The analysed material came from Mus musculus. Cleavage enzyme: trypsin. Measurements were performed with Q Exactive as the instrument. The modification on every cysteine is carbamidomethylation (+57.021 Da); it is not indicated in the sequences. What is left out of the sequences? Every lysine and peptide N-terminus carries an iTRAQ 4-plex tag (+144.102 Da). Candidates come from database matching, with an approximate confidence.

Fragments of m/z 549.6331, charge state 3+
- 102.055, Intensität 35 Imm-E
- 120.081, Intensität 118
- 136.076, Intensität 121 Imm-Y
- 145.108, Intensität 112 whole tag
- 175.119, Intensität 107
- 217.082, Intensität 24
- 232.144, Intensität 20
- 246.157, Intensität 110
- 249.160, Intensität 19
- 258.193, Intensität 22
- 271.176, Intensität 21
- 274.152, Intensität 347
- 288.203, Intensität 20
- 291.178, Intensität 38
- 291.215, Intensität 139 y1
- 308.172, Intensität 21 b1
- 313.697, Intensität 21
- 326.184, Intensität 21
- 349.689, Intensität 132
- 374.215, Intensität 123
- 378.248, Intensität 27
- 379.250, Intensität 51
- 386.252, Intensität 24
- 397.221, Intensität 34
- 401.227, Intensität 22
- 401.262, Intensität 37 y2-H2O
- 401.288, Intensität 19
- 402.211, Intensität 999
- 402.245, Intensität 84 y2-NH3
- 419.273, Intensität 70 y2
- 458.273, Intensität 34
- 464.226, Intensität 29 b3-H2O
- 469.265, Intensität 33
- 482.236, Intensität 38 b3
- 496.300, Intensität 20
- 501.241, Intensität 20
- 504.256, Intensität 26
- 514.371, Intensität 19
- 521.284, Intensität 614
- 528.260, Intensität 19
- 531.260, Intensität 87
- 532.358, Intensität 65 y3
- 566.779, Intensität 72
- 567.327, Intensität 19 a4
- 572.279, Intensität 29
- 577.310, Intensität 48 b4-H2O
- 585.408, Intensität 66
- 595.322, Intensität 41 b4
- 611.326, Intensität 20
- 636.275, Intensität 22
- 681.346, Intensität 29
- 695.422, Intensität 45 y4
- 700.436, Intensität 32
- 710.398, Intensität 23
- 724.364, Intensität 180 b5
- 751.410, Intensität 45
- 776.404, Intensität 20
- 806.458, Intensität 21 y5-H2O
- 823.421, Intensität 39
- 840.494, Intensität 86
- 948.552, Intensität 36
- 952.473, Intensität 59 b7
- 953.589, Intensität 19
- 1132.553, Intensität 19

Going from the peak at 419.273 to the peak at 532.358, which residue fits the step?
gap=113.085; residue=leucine or isoleucine (L/I); residue mass=113.084

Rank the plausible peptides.
#1 YSSLEVEYLQK (0.99)

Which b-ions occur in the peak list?
b1, b3, b4, b5 and b7.

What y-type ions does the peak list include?
y1, y2, y3 and y4.

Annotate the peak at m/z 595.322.
At m/z 595.322 the ion is b4, which denotes the first 4 residues (YSSL), charge 1+.